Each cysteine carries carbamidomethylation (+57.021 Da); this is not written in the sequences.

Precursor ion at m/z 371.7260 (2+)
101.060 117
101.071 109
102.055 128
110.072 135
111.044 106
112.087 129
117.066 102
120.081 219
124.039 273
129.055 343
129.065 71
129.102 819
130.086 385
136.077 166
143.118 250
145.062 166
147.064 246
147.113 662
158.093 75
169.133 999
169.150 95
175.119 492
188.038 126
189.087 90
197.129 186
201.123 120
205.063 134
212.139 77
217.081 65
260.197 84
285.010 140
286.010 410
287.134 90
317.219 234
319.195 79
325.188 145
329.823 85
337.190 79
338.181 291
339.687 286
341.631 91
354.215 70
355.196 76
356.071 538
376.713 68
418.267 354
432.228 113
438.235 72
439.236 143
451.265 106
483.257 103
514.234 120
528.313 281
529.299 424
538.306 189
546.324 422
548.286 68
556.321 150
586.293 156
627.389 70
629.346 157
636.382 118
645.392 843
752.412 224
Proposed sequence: PVQTGLK
How sure: 99%
Other possibilities: nothing close
PTMs: none
Monoisotopic mass: 741.4385 Da
Bond coverage: 6 of 6
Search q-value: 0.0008
Taxon: Saccharomyces cerevisiae
Residues the ladder does not order: none
Ions assigned:
m/z 147.113: y1
m/z 260.197: y2
m/z 317.219: y3
m/z 418.267: y4
m/z 546.324: y5
m/z 645.392: y6
m/z 197.129: b2
m/z 325.188: b3
m/z 483.257: b5
m/z 129.102: y1-H2O
m/z 130.086: y1-NH3
m/z 201.123: y4-NH3 2+
m/z 528.313: y5-H2O
m/z 529.299: y5-NH3
m/z 627.389: y6-H2O
m/z 169.133: a2
m/z 287.134: internal QTG
m/z 101.071: imm(Q)

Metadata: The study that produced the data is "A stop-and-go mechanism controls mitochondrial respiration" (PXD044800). The sample originates from Saccharomyces cerevisiae. The proteins had been digested by trypsin. Instrument used: Orbitrap Exploris 480.